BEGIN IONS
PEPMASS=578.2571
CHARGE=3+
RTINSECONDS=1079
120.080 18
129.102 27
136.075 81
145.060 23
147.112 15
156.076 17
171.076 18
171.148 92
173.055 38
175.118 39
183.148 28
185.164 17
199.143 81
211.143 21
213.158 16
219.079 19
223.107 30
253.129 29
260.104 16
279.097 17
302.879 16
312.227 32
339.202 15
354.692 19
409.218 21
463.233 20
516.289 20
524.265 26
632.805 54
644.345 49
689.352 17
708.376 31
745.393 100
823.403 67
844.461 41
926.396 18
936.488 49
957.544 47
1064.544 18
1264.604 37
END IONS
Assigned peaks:
F immonium	120.080
Y immonium	136.075
a2	145.060
b2	173.055
y1	175.118
y5++	354.692
y3	409.218
y8-NH3++	524.265
y5	708.376
y6	823.403
y7	936.488
y8	1064.544
Possible peptides:
1. DGSYDMQIDNK(+57.02)SFR - 0.75
2. none of these - 0.25
Observed mass: 1731.749 Da

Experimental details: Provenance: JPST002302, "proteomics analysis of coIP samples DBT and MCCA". The sample derives from Mus musculus. Heart lysates in RIPA buffer immunoprecipitated with anti-DBT, anti-MCCA or IgG on protein G beads; tryptic peptides analysed label-free by nanoLC C18 on Q Exactive HF, positive ESI, data-dependent acquisition. Enzyme used for proteolysis: trypsin. The fragments were produced by HCD.